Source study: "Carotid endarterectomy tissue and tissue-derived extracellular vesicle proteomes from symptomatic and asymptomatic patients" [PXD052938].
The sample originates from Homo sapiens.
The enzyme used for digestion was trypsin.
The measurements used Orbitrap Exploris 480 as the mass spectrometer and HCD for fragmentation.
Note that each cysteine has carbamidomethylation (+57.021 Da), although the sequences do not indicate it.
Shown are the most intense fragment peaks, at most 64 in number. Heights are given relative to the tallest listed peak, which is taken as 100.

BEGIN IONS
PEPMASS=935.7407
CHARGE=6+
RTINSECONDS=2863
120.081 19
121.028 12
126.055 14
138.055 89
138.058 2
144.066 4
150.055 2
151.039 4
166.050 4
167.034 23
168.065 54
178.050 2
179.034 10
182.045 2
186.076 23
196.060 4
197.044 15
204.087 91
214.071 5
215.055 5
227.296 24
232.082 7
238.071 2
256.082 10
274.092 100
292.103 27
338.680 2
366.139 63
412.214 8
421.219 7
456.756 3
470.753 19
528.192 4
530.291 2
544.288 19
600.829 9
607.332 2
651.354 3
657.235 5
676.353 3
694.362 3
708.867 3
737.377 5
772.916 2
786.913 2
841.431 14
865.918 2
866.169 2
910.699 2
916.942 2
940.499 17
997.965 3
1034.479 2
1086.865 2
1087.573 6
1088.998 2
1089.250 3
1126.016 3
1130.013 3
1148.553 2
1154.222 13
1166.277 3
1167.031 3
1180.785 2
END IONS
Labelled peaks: no ion series assigned
Leading candidate: no peptide assigned
Precursor neutral mass: 5608.401 Da